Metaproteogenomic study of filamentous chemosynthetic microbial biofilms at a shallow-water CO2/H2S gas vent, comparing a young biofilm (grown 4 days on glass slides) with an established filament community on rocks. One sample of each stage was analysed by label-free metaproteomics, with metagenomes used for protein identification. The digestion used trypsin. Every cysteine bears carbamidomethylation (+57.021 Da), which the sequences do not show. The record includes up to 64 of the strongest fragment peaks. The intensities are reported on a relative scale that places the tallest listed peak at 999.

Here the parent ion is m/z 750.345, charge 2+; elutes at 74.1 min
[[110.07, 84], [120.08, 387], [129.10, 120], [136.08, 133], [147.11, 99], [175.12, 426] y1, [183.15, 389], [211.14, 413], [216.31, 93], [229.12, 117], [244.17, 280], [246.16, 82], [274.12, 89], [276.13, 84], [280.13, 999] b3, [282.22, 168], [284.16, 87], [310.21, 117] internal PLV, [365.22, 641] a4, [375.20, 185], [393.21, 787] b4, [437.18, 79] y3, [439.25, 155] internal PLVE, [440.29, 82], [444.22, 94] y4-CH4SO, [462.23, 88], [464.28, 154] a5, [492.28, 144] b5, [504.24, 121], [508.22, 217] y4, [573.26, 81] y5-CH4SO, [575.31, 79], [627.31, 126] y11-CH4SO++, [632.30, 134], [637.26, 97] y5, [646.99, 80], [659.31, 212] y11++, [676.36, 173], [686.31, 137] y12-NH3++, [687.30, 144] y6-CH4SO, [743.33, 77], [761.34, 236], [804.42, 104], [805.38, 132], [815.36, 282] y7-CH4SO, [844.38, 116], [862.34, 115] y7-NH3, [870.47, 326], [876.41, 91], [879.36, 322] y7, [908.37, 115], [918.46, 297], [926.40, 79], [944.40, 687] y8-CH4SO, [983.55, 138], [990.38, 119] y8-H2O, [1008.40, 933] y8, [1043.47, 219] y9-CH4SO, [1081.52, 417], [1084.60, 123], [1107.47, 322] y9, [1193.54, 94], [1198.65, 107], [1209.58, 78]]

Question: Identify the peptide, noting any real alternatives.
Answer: [Gln->pyro-Glu]-QAPLVEQNEAM[Oxidation]DR, 0.99
Probable second peptide in the scan: GSFQYNQTLSEAR (2+), giving 246.16 [y2], 375.20 [y3], 462.23 [y4], 575.31 [y5], 676.36 [y6], 804.42 [y7], 918.46 [y8], 926.40 [b8], 1081.52 [y9], 1209.58 [y10]